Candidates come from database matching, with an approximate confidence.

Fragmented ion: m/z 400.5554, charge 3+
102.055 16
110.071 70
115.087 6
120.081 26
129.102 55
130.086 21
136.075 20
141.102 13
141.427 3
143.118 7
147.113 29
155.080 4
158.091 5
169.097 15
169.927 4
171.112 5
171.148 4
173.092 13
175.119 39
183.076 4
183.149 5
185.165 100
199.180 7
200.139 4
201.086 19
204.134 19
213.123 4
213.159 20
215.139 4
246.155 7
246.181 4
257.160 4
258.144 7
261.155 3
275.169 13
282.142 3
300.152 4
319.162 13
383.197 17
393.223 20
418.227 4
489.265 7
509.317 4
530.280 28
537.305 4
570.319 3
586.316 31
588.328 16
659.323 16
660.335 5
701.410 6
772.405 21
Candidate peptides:
1) KEAVIEHFAR (0.99)
Chemical formula: C54H86N16O15
Explained intensity: 34%
Bond coverage: 7 of 9
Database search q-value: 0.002
From protein: Phosphonoacetaldehyde hydrolase (PCOR1329_LOCUS9757, A0ABN9Q8K8)
Location: 58-67
Precursor neutral mass: 1198.644 Da
Fragment assignments: 102.055 (immonium E); 110.071 (immonium H); 120.081 (immonium F); 158.091 (y1-NH3); 175.119 (y1); 246.155 (y2); 258.144 (b2); 282.142 (EAV-H2O internal); 300.152 (EAV internal); 393.223 (y3); 530.280 (y4); 659.323 (y5); 772.405 (y6)

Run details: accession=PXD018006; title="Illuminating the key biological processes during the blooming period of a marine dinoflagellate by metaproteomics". Sample origin: Prorocentrum donghaiense. Sample details: material: cells (field phytoplankton); setting: coastal sea, dinoflagellate bloom area; extract: tryptic peptides, high-pH reversed-phase fraction. Proteins were subjected to digestion with trypsin. The mass spectrometer used was Q Exactive HF, with HCD as the fragmentation method.